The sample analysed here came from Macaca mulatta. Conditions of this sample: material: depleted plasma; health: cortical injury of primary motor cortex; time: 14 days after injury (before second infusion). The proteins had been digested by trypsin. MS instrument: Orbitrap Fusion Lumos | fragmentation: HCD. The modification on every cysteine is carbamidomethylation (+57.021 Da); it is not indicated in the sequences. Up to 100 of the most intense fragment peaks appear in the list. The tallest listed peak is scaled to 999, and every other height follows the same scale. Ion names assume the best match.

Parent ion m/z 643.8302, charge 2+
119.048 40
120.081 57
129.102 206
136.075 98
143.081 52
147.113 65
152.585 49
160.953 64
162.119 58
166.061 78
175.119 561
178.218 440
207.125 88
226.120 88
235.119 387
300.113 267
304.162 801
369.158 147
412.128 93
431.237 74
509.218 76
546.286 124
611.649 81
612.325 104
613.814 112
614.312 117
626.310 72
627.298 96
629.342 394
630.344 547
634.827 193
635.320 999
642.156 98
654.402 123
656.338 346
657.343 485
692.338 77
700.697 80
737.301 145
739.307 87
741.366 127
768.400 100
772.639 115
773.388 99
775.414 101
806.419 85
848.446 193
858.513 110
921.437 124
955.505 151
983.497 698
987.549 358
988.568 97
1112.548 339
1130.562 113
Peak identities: 175.119 is y1 +R, 304.162 is y2 +E, 635.320 is y5 +IMS, 983.497 is b8, 1112.548 is b9 +E, 955.505 is a8, 634.827 is precursor-18(2+)
Shortlist: {"KEEKHIMSER": "65%", "anything else": "35%"}